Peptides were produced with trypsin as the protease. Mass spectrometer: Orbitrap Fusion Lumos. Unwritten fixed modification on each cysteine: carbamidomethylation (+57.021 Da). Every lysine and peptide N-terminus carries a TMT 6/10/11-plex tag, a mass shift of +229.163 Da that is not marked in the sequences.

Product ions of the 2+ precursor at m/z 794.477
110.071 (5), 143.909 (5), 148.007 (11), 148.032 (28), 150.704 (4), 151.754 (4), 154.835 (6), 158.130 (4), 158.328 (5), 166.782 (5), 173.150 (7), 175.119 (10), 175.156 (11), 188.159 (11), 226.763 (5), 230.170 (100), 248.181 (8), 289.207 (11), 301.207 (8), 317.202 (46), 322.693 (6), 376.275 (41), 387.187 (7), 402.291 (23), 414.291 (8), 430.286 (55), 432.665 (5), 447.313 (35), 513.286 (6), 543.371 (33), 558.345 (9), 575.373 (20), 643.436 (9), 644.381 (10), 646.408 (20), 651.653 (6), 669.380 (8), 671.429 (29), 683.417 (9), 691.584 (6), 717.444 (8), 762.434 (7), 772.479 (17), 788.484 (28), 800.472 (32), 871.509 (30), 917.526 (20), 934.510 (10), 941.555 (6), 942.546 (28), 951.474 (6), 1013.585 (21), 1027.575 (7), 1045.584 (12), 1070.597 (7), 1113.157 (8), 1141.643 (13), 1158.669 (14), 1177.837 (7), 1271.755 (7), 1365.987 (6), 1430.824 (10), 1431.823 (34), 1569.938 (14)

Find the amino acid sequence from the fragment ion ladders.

The precursor m/z of 794.477 at charge 2+ translates to a neutral mass of 1586.939 Da.

y ladder (C-terminus first), start = water + proton (19.018):
y1 376.275: +357.257 = K(+229.16)
y2 447.313: +71.038 = A
y3 575.373: +128.060 = Q
y4 646.408: +71.035 = A
y5 717.444: +71.036 = A
y6 788.484: +71.040 = A
y7 917.526: +129.042 = E
y8 1045.584: +128.058 = Q
y9 1158.669: +113.085 = L/I
y10 1271.755: +113.086 = L/I
Last y ion to MH+: 316.19 = S with the terminal +229.16

b-ion ladder, read starting at the N-terminus, from a single proton (1.007):
b1 317.202: +316.195 = S with the terminal +229.16
b2 430.286: +113.084 = L/I
b3 543.371: +113.085 = L/I
b4 671.429: +128.058 = Q
b5 800.472: +129.043 = E
b6 871.509: +71.037 = A
b7 942.546: +71.037 = A
b8 1013.585: +71.039 = A
b9 1141.643: +128.058 = Q
Last b ion to MH+ minus water: 428.29 = a gap, perhaps A + K(+229.16)

With a calculated mass of 1586.940 Da, SILQEAAAQAK is the matched peptide. Caveat: nothing in these steps tells L from I.

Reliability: almost certain
Matched peaks: tag ion (230.17), a1 (289.21), b1 (317.20), y1 (376.28), a2 (402.29), b2 (430.29), y2 (447.31), b3 (543.37), y3-NH3 (558.35), y3 (575.37), a4 (643.44), y4 (646.41), b4 (671.43), y5 (717.44), a5 (772.48), y6 (788.48), b5 (800.47), b6 (871.51), y7 (917.53), b7 (942.55), b8 (1013.59), y8-H2O (1027.58), y8 (1045.58), b9 (1141.64), y9 (1158.67), y10 (1271.76)